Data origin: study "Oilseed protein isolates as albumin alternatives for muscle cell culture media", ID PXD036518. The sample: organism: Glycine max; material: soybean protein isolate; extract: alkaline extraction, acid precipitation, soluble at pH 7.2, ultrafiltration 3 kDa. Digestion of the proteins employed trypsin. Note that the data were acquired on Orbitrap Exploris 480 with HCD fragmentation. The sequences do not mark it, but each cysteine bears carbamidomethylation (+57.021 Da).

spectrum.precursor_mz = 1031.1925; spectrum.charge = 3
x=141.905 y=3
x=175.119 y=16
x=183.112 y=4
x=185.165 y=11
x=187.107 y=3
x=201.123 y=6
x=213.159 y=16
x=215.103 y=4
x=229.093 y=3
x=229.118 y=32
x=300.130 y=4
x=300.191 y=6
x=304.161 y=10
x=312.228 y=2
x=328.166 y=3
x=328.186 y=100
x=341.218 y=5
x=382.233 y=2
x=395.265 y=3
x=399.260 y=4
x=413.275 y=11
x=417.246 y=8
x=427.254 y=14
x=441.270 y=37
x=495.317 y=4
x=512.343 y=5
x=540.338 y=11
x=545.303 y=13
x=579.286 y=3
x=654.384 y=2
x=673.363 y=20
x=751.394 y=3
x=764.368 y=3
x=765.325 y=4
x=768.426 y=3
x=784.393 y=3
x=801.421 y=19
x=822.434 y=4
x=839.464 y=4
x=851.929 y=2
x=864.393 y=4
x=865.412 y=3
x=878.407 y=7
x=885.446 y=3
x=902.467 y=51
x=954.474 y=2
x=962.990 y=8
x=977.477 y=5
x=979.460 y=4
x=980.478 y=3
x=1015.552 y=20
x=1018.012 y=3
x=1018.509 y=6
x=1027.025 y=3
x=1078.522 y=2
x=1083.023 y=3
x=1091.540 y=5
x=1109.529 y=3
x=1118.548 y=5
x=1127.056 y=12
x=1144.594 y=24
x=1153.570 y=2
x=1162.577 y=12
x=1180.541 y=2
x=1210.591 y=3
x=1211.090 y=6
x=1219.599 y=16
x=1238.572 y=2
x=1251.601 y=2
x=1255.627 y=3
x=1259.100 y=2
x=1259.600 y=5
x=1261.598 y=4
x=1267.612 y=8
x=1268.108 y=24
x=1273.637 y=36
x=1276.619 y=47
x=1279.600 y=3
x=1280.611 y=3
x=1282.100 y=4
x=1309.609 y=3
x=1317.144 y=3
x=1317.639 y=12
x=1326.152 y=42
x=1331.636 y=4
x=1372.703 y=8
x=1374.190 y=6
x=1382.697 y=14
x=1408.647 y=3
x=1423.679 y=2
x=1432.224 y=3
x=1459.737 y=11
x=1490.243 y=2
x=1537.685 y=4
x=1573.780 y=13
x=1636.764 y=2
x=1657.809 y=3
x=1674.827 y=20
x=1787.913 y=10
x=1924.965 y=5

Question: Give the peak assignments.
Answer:
  175.119 y1
  185.165 internal VL-CO
  187.107 internal SV
  201.123 a2
  213.159 internal VL
  215.103 internal DV
  229.093 internal NN
  229.118 b2
  300.130 internal NNA
  300.191 a3
  304.161 y2
  312.228 internal VLV
  328.186 b3
  413.275 a4
  417.246 y3
  427.254 internal DVLV
  441.270 b4
  512.343 a5
  540.338 b5
  545.303 y4
  654.384 b6
  673.363 y5
  751.394 b7-NH3
  768.426 b7
  784.393 y6-NH3
  801.421 y6
  822.434 b8-NH3
  839.464 b8
  851.929 b16-NH3 2+
  885.446 y7-NH3
  902.467 y7
  954.474 y16-NH3 2+
  962.990 y16 2+
  1015.552 y8
  1018.012 y17-H2O 2+
  1018.509 y17-NH3 2+
  1027.025 y17 2+
  1083.023 y18-NH3 2+
  1091.540 y18 2+
  1118.548 y19-NH3 2+
  1127.056 y19 2+
  1144.594 y9
  1153.570 y20-H2O 2+
  1162.577 y20 2+
  1210.591 y21-H2O 2+
  1211.090 y21-NH3 2+
  1219.599 y21 2+
  1255.627 y10-H2O
  1267.612 y22-H2O 2+
  1268.108 y22-NH3 2+
  1273.637 y10
  1276.619 y22 2+
  1317.144 y23-H2O 2+
  1317.639 y23-NH3 2+
  1326.152 y23 2+
  1372.703 y11
  1374.190 y24-NH3 2+
  1382.697 y24 2+
  1432.224 y25 2+
  1459.737 y12
  1573.780 y13
  1657.809 y14-NH3
  1674.827 y14
  1787.913 y15
  1924.965 y16

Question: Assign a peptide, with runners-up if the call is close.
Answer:
* LDVLVNNAAEQHLTNSVEEITQQQLER - 99%

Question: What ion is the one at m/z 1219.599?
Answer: At m/z 1219.599 the ion is y21 2+, which denotes the last 21 residues (NAAEQHLTNSVEEITQQQLER), charge 2+.

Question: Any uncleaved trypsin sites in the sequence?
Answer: Missed sites: 0.

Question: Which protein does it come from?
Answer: Uncharacterized protein (LOC100809384, A0A0R0J965, Glycine max), residues 153 to 179.

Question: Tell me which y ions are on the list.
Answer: y1, y2, y3, y4, y5, y6, y7, y8, y9, y10, y11, y12, y13, y14, y15, y16, y17, y18, y19, y20, y21, y22, y23, y24 and y25.